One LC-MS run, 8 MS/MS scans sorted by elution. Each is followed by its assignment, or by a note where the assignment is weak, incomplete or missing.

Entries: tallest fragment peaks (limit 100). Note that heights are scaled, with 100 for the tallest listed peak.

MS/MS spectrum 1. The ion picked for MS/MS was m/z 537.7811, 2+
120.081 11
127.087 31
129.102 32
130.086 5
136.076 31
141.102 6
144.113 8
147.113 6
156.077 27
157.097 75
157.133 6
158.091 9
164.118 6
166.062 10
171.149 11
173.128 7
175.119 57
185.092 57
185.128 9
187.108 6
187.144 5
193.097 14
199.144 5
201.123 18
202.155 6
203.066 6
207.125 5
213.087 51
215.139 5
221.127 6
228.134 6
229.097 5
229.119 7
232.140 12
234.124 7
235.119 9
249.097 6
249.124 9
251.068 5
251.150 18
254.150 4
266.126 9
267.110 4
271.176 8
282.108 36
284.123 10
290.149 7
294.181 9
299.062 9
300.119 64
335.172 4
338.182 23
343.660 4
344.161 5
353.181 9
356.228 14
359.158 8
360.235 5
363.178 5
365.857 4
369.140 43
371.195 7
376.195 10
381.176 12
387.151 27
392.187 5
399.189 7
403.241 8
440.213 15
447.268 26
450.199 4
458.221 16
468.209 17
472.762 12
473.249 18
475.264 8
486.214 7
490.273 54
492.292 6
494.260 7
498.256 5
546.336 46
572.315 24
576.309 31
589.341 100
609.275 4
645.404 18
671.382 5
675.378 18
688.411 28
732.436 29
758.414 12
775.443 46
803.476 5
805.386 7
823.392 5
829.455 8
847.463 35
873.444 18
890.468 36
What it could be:
#1 SPDSVVSK(+43.01)GR	strong, 85%
#2 something else	very weak, 15%
Mods: carbamylation on K8 | Intensity explained: 52% | Organism: Salpingoeca rosetta
Fragment ions: 157.097: a2 | 158.091: y1-NH3 | 171.149: int VV-CO | 175.119: y1 | 185.092: b2 | 187.108: int SV | 199.144: int VV | 203.066: int DS | 213.087: int PD | 232.140: y2 | 282.108: b3-H2O | 300.119: b3 | 359.158: a4 | 369.140: b4-H2O | 387.151: b4 | 399.189: int PDSV | 403.241: y3 | 468.209: b5-H2O | 473.249: y4-NH3 | 490.273: y4 | 494.260: y9 2+ | 498.256: int PDSVV | 572.315: y5-NH3 | 589.341: y5 | 671.382: y6-NH3 | 688.411: y6 | 758.414: y7-NH3 | 775.443: y7 | 873.444: y8-NH3 | 890.468: y8

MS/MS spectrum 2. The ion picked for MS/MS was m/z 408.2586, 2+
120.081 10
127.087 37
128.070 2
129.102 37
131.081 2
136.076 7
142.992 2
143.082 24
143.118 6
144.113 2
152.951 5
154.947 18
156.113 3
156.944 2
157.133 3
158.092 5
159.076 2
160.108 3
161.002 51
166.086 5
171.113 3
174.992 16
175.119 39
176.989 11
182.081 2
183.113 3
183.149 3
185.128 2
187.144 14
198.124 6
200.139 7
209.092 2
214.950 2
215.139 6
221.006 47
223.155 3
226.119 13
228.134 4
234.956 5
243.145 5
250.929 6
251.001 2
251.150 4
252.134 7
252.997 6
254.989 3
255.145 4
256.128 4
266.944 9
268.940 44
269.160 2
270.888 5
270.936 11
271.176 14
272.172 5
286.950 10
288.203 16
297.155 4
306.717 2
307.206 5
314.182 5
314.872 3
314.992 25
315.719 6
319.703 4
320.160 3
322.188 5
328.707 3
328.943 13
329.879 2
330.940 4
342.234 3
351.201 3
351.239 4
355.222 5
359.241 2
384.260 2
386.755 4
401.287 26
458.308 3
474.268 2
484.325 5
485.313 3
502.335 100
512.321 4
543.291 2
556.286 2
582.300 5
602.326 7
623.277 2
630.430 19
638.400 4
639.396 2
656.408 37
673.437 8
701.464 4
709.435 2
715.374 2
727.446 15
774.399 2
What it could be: unknown

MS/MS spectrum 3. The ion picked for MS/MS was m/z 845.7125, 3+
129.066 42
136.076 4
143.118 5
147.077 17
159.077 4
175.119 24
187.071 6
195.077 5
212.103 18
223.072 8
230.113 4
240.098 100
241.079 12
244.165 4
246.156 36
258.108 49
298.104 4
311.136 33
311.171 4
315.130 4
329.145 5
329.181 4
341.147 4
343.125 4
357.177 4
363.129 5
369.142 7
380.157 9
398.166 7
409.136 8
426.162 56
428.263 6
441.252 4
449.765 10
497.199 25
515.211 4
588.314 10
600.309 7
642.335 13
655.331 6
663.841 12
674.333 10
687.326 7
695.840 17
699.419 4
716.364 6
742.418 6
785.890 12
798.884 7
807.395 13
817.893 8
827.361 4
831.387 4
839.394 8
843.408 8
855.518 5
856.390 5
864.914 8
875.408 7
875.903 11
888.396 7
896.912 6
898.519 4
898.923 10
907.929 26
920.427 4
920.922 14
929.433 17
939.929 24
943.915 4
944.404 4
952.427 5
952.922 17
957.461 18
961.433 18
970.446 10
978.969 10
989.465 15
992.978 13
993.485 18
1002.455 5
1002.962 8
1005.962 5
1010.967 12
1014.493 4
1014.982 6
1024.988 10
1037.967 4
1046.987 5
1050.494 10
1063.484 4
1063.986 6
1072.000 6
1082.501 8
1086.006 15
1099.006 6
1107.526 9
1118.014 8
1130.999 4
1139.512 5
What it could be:
#1 EQADAVEDTADTM(+15.99)EDRPVK(+43.01)EAR	moderate, 80%
#2 something else	very weak, 20%
Fragment ions: 159.077: int AD-CO | 175.119: y1 | 187.071: int AD | 230.113: a2 | 240.098: b2-H2O | 241.079: b2-NH3 | 246.156: y2 | 258.108: b2 | 311.136: b3-H2O | 315.130: int QAD | 329.145: b3 | 357.177: int ADAV | 426.162: b4-H2O | 441.252: y7-NH3 2+ | 449.765: y7 2+ | 497.199: b5-H2O | 515.211: b5 | 663.841: y11-CH4SO 2+ | 687.326: y11-NH3 2+ | 695.840: y11 2+ | 742.418: y6 | 807.395: y14-CH4SO 2+ | 839.394: y14 2+ | 864.914: y15-CH4SO 2+ | 888.396: y15-NH3 2+ | 896.912: y15 2+ | 898.519: y7 | 929.433: y16-CH4SO 2+ | 952.427: y16-H2O 2+ | 952.922: y16-NH3 2+ | 961.433: y16 2+ | 978.969: y17-CH4SO 2+ | 1002.455: y17-NH3 2+ | 1002.962: y17-NH3 2+ M+1 | 1010.967: y17 2+ | 1037.967: y18-NH3 2+ | 1130.999: y20-NH3 2+ | 1139.512: y20 2+

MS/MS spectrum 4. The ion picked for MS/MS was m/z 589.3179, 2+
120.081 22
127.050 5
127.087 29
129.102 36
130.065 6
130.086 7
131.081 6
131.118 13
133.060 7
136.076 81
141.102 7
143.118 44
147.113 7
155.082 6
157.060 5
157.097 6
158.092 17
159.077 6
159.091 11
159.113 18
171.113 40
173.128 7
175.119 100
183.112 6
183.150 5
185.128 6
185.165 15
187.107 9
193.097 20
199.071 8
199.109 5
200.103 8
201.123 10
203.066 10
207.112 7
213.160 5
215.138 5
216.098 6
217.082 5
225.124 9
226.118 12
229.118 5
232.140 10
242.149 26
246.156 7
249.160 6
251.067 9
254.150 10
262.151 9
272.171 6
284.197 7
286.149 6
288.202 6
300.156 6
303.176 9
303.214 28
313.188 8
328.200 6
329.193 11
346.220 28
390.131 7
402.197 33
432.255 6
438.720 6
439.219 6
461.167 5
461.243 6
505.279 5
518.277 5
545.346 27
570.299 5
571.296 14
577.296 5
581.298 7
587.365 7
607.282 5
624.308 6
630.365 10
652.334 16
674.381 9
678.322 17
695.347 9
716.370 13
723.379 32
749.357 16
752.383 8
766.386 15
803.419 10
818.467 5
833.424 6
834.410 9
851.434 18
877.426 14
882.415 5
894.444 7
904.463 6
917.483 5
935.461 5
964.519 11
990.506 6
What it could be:
#1 AVIQAAYDK(+43.01)R	strong, 90%
Mods: carbamylation on K9 | Intensity explained: 35% | Organism: Salpingoeca rosetta
Fragment ions: 136.076: Imm-Y | 143.118: a2 | 158.092: y1-NH3 | 171.113: b2 | 175.119: y1 | 284.197: b3 | 313.188: int IQA | 329.193: y2-NH3 | 346.220: y2 | 438.720: y7-H2O 2+ | 439.219: y7-H2O 2+ M+1 | 461.243: y3 | 607.282: y4-NH3 | 624.308: y4 | 678.322: y5-NH3 | 695.347: y5 | 749.357: y6-NH3 | 766.386: y6 | 894.444: y7 | 990.506: y8-NH3

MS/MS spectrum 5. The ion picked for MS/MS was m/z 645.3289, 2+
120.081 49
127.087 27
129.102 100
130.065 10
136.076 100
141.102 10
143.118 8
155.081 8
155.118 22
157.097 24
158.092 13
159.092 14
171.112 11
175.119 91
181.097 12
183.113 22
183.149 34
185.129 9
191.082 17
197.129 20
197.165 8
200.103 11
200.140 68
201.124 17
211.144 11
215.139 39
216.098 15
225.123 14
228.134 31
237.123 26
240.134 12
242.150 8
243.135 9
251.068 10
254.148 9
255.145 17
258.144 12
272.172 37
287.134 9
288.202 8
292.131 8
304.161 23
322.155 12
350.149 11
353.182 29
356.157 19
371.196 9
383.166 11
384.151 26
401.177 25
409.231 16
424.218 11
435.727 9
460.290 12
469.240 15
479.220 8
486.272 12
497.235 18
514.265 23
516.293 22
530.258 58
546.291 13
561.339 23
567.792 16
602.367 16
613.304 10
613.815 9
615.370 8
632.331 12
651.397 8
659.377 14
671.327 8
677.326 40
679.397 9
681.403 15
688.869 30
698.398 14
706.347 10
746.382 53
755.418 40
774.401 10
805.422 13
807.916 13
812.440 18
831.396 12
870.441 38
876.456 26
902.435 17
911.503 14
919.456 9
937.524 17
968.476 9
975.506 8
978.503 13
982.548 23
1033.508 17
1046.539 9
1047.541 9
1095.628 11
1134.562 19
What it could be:
#1 ELQAK(+43.01)FPEER	strong, 90%
Mods: carbamylation on K5 | Intensity explained: 22% | Organism: Salpingoeca rosetta
Fragment ions: 120.081: Imm-F | 158.092: y1-NH3 | 175.119: y1 | 215.139: a2 | 225.123: b2-H2O | 243.135: b2 | 287.134: y2-NH3 | 304.161: y2 | 353.182: b3-H2O | 371.196: b3 | 424.218: b4-H2O | 530.258: y4 | 677.326: y5 | 831.396: y6-NH3 | 902.435: y7-NH3 | 919.456: y7 | 968.476: b8-H2O | 1047.541: y8

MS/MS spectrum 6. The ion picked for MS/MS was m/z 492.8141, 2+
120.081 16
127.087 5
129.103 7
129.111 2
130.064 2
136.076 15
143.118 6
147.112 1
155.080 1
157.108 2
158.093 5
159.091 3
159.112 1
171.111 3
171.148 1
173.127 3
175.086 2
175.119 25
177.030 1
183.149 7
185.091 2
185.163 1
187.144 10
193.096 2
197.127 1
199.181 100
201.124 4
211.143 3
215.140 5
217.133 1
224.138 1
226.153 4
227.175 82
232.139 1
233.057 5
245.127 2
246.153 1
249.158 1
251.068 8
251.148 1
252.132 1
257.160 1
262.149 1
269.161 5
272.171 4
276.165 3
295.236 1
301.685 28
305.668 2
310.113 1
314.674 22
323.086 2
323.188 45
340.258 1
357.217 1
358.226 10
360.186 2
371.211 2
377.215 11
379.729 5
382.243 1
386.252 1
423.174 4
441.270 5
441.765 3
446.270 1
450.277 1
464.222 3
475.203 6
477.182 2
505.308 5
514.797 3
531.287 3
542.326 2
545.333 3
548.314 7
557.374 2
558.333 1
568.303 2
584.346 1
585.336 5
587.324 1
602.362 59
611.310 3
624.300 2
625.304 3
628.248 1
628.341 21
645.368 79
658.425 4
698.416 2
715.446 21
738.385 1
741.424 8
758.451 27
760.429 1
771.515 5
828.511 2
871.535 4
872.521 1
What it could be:
#1 LLLPK(+43.01)TTR	strong, 90%
Mods: carbamylation on K5 | Intensity explained: 58% | Organism: Salpingoeca rosetta
Fragment ions: 157.108: y1-H2O | 158.093: y1-NH3 | 175.119: y1 | 183.149: int LP-CO | 199.181: a2 | 211.143: int LP | 227.175: b2 | 269.161: int PK(+43.01) | 276.165: y2 | 314.674: y5-NH3 2+ | 323.188: y5 2+ | 340.258: b3 | 360.186: y3-NH3 | 377.215: y3 | 379.729: y6 2+ | 382.243: int LPK(+43.01) | 531.287: y4-NH3 | 548.314: y4 | 628.341: y5-NH3 | 645.368: y5 | 741.424: y6-NH3 | 758.451: y6 | 871.535: y7

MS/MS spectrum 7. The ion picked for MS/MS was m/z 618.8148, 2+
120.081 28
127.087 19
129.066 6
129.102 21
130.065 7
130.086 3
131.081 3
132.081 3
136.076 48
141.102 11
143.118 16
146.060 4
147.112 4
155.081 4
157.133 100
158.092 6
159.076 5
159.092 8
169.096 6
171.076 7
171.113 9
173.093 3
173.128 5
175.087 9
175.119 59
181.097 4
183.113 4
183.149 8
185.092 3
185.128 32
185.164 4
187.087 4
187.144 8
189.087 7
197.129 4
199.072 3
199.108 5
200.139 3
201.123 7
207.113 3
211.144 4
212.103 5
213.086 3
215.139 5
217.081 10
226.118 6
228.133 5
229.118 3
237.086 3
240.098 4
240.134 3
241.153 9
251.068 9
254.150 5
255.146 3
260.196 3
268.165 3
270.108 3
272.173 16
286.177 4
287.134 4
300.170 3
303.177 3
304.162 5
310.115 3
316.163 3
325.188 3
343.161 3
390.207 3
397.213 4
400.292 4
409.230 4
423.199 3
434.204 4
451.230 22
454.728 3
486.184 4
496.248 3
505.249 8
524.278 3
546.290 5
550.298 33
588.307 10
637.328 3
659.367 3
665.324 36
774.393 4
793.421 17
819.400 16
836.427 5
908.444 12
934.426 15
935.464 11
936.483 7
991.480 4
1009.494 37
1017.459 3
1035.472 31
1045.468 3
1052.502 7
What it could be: unassigned

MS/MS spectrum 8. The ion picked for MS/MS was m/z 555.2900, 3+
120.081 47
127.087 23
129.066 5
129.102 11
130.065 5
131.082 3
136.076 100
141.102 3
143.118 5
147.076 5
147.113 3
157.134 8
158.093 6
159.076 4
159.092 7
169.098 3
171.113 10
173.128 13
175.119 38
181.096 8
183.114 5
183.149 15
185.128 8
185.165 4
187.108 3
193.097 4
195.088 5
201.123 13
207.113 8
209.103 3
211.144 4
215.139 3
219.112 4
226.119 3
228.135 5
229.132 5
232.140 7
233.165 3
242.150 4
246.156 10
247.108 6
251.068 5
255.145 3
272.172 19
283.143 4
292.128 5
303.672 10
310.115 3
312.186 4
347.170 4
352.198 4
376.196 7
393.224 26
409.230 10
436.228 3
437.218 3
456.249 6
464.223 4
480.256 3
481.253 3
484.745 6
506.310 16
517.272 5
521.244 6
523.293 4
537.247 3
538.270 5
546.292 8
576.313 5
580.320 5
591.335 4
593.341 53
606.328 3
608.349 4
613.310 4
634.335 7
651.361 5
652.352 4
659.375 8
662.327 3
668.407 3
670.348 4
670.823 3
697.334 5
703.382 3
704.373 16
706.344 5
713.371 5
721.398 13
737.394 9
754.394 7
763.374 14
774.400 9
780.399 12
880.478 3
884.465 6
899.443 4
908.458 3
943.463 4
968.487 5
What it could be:
#1 K(+43.01)TAHGIEYQSLFAR	moderate, 80%
#2 (+43.01)-KTAHGIEYQSLFAR	very weak, 10%
The site of the modification is ambiguous.
Organism: Salpingoeca rosetta
Fragment ions for the first candidate: 120.081: Imm-F | 136.076: Imm-Y | 143.118: int GI-CO | 158.093: y1-NH3 | 171.113: int GI | 173.128: int SL-CO | 175.119: y1 | 183.114: int SL-H2O | 195.088: int HG | 201.123: int SL | 209.103: int AH | 219.112: int FA | 229.132: y2-NH3 | 246.156: y2 | 255.145: b2-H2O | 292.128: int YQ | 352.198: y6-H2O 2+ | 376.196: y3-NH3 | 393.224: y3 | 437.218: int HGIE | 464.223: b4-NH3 | 481.253: b4 | 506.310: y4 | 521.244: b5-NH3 | 538.270: b5 | 576.313: y5-NH3 | 593.341: y5 | 634.335: b6-NH3 | 651.361: b6 | 703.382: y6-H2O | 704.373: y6-NH3 | 721.398: y6 | 763.374: b7-NH3 | 780.399: b7 | 884.465: y7 | 943.463: b8

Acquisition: The study examines the function and protein binding partners of the bacterial sulfonolipid IOR-1A, an inhibitor of rosette formation in the choanoflagellate Salpingoeca rosetta. Synthetic photoaffinity IOR probes were applied to live cells or lysates of S. rosetta and of the bacteria Algoriphagus machipongonensis and Echinicola pacifica. After UV crosslinking, probe-bound proteins were enriched and identified by chemical proteomics. Photoaffinity probe (7.5 µM) labelling with UV crosslinking, then click chemistry to biotin-TAMRA. Streptavidin enrichment with on-bead trypsin/Lys-C digestion, or in-gel digestion. Nano-LC on a 50 cm C18 column, DDA on Q Exactive Plus/HF. The sample was digested using trypsin.